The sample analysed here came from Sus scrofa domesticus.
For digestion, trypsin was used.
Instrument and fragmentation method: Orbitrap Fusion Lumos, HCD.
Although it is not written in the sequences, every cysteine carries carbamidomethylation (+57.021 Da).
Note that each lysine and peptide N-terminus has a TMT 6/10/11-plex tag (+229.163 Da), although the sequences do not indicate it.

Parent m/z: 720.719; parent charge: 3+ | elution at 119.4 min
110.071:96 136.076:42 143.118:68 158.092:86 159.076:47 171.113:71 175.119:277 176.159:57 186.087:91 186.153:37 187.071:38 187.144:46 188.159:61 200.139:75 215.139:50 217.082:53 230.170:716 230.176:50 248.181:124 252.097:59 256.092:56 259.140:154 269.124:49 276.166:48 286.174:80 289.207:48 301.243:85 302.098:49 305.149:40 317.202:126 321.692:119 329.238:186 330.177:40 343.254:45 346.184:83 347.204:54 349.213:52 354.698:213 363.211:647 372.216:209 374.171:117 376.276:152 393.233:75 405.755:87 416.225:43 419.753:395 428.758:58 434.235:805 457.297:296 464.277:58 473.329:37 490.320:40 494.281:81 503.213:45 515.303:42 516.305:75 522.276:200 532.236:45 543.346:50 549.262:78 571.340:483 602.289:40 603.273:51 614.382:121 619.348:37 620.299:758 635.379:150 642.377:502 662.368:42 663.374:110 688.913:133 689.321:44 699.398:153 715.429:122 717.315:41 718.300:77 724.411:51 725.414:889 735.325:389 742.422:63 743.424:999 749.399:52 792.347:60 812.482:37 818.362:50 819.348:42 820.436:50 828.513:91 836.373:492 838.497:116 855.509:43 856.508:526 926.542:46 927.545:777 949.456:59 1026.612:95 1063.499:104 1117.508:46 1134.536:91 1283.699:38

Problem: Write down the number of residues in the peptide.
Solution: The peptide has 19 residues.

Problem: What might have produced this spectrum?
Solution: VQNATLAVANITN[+0.9840]ADSATR
Match confidence: almost certain, 99%

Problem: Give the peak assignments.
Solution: 175.12 y_1, 276.17 y_2, 347.20 y_3, 434.24 y_4, 549.26 y_5, 620.30 y_6, 735.33 y_7, 836.37 y_8, 949.46 y_9, 1063.50 y_10, 1134.54 y_11, 329.24 b_1, 457.30 b_2, 571.34 b_3, 642.38 b_4, 743.42 b_5, 856.51 b_6, 927.55 b_7, 1026.61 b_8, 158.09 y_1-NH3, 259.14 y_2-NH3, 330.18 y_3-NH3, 416.23 y_4-H2O, 532.24 y_5-NH3, 602.29 y_6-H2O, 603.27 y_6-NH3, 717.32 y_7-H2O, 718.30 y_7-NH3, 818.36 y_8-H2O, 819.35 y_8-NH3, 1117.51 y_11-NH3, 725.41 b_5-H2O, 838.50 b_6-H2O, 301.24 a_1, 543.35 a_3, 614.38 a_4, 715.43 a_5, 828.51 a_6, 143.12 internal-AV-CO, 159.08 internal-SA, 171.11 internal-AV, 186.09 internal-NA, 187.07 internal-N[+0.9840]A, 187.14 internal-TL-CO, 215.14 internal-TL, 217.08 internal-TN[+0.9840], 286.17 internal-ATL, 302.10 internal-N[+0.9840]AD, 230.17 cleaved tag

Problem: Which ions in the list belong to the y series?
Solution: y1, y2, y3, y4, y5, y6, y7, y8, y9, y10 and y11.